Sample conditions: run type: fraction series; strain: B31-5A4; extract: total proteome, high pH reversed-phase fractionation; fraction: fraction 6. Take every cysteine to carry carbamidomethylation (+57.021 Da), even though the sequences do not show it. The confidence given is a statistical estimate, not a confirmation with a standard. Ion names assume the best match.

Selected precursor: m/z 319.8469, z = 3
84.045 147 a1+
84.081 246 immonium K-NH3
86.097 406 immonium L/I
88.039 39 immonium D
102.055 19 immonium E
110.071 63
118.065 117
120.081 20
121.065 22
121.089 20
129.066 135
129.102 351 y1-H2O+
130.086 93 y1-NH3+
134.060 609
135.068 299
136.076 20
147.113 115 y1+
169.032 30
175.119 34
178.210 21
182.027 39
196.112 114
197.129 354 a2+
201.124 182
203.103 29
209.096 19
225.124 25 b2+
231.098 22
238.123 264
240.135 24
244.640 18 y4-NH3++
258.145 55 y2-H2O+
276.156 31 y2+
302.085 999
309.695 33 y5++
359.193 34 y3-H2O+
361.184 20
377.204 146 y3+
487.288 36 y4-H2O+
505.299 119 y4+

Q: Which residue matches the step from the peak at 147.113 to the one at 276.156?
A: gap=129.043; residue=glutamate (E); residue mass=129.043

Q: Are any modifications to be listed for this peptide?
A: Yes. Modification entry: cyclisation to pyroglutamate on the N-terminus.

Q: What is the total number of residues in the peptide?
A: A total of 8 residues.

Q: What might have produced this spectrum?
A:
#1 [-18.0106]-EIDLKTEK (prob. 99%)

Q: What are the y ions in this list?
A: y1, y2, y3, y4 and y5.

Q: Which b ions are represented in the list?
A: b2.